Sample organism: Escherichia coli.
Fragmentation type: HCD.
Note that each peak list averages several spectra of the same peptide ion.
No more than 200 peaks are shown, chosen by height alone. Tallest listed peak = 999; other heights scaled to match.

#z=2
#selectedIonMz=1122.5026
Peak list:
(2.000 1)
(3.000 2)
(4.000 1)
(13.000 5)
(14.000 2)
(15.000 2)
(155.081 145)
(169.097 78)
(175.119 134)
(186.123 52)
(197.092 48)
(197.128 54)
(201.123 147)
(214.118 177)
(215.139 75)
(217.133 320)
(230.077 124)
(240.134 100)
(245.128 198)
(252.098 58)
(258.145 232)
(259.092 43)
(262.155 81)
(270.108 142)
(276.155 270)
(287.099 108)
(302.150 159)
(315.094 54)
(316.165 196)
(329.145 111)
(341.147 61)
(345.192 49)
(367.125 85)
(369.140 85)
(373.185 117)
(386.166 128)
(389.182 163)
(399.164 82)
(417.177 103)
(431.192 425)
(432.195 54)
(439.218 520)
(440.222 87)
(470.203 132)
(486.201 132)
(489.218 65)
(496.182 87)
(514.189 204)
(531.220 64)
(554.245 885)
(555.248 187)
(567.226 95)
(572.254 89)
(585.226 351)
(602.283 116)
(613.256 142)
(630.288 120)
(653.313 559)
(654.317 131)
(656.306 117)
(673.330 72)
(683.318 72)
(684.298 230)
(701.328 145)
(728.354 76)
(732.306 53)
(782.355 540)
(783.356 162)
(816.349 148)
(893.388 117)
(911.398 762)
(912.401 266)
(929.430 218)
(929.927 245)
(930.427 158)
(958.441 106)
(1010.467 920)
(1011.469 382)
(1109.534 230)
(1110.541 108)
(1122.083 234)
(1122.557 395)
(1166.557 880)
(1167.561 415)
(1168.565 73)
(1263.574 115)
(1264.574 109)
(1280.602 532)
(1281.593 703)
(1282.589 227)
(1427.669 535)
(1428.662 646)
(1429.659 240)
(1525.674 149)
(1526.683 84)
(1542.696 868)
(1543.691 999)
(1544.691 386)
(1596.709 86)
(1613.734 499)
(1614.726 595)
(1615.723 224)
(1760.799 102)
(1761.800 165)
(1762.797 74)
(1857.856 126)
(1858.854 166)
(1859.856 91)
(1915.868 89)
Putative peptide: VNDGPFADFN[Deamidated]GVVEEVDYEK
Probability: 0.99
Could also be: nothing close
Elemental formula: C100H142N22O37; Matched intensity: 71%; Bonds covered: 17 of 19; Protein: Transcription termination/antitermination protein NusG (nusG, P0AFG0); Protein positions: 136-155; Stretches of unproven order: V1-N2, E19-K20
Peak annotations:
276.155  y(2)
439.218  y(3)
554.245  y(4)
653.313  y(5)
782.355  y(6)
911.398  y(7)
1010.467  y(8)
1109.534  y(9)
1166.557  y(10)
1281.593  y(11)
1428.662  y(12)
1543.691  y(13)
1614.726  y(14)
1761.800  y(15)
1858.854  y(16)
1915.868  y(17)
958.441  y(17) 2+
214.118  b(2)
329.145  b(3)
386.166  b(4)
630.288  b(6)
701.328  b(7)
816.349  b(8)
258.145  y(2)-H2O
893.388  y(7)-H2O
1263.574  y(11)-H2O
1525.674  y(13)-H2O
1596.709  y(14)-H2O
197.092  b(2)-NH3
369.140  b(4)-NH3
613.256  b(6)-NH3
683.318  b(7)-H2O
684.298  b(7)-NH3
186.123  a(2)
673.330  a(7)
155.081  internal-GP
217.133  internal-PF-CO
230.077  internal-ND
245.128  internal-PF
259.092  internal-EE
270.108  internal-DGP
287.099  internal-NDG
302.150  internal-GPF
316.165  internal-PFA
373.185  internal-GPFA
417.177  internal-DGPF
431.192  internal-PFAD
432.195  internal-PFAD isotope
440.222  y(3) isotope
555.248  y(4) isotope
654.317  y(5) isotope
783.356  y(6) isotope
912.401  y(7) isotope
1011.469  y(8) isotope
1110.541  y(9) isotope
1167.561  y(10) isotope
1168.565  y(10) 2nd isotope
1264.574  y(11)-H2O isotope
1282.589  y(11) isotope
1429.659  y(12) isotope
1526.683  y(13)-H2O isotope
1544.691  y(13) isotope
1615.723  y(14) isotope
1762.797  y(15) isotope
1859.856  y(16) isotope